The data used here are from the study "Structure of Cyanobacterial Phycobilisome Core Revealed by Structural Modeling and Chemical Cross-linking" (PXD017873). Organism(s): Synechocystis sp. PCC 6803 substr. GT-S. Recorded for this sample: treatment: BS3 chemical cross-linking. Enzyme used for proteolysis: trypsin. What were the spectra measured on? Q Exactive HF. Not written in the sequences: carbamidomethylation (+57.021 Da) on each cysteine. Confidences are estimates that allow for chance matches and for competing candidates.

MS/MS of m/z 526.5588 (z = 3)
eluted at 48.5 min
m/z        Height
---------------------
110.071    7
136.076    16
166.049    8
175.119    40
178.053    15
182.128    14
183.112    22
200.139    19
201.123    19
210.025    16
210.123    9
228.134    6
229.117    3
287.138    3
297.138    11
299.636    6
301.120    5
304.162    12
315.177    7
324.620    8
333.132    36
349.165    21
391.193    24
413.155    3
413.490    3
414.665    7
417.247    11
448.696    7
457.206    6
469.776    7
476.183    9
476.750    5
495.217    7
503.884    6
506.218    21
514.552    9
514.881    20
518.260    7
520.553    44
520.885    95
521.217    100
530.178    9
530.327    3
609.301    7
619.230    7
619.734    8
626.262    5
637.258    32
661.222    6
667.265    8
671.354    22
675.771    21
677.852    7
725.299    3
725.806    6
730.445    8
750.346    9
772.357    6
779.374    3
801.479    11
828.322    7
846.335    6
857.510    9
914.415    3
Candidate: QVLGNDYIMDSER + a potassium ion in place of a proton (+37.956 Da) (site open) - 90%
Neutral mass: 1576.655 Da
Ions assigned:
mz,ion
175.12,y1 +R
304.16,y2 +E
391.19,y3 +S
506.22,y4 +D
637.26,y5 +M
750.35,y6 +I
457.21,y7++ +Y
619.23,y10++ +GND[Cation:K]
413.16,y10+++
675.77,y11++ +L
725.30,y12++ +V
228.13,b2 +QV
828.32,b7
287.14,y2-NH3
448.70,y7-NH3++
667.27,y11-NH3++
210.12,b2-H2O
200.14,a2
520.55,p-H2O+++
520.89,p-NH3+++
136.08,imm. Y
413.49,y10+++ 13C
521.22,p-NH3+++ 13C
619.73,y10++ 13C